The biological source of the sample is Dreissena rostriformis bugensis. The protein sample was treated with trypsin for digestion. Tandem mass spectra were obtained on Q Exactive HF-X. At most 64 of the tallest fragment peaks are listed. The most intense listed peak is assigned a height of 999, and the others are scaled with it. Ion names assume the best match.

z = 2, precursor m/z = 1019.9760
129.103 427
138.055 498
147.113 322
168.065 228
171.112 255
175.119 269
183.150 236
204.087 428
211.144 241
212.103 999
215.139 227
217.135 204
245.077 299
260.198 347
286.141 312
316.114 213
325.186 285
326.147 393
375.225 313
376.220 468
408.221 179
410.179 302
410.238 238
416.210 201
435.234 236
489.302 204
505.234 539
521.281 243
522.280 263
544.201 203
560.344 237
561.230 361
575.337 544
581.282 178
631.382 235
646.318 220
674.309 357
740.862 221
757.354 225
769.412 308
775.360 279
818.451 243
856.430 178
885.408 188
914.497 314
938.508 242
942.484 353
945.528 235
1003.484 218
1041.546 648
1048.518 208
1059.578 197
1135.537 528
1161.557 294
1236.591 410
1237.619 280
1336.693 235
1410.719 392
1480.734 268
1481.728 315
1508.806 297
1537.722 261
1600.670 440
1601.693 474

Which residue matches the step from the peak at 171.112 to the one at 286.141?
The gap comes to 115.029. The residue that fits is aspartate (D), residue mass 115.027.

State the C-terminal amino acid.
That is lysine (K).

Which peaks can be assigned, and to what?
575.337 → y5
1135.537 → y11
129.103 → y1-18
1236.591 → y12
260.198 → y2
147.113 → y1
1481.728 → y14 isotope
375.225 → y3
286.141 → b3
1480.734 → y14
1537.722 → y15
171.112 → b2
818.451 → y8
740.862 → y14(2+)
316.114 → ADE internal
1048.518 → y10

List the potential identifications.
VADESGPFTSDDSGVTVDLK
How sure: 99%
Lower-ranked matches: -

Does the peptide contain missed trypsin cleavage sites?
Missed sites: 0.

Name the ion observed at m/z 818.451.
m/z 818.451 corresponds to y8, i.e. the last 8 residues (SGVTVDLK), charge 1+.

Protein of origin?
Uncharacterized protein (DPMN_012013, A0A9D4N1L6, Dreissena polymorpha), residues 195 to 214.

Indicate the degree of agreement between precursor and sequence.
The error is -0.2 ppm relative to the theoretical m/z of 1019.9762.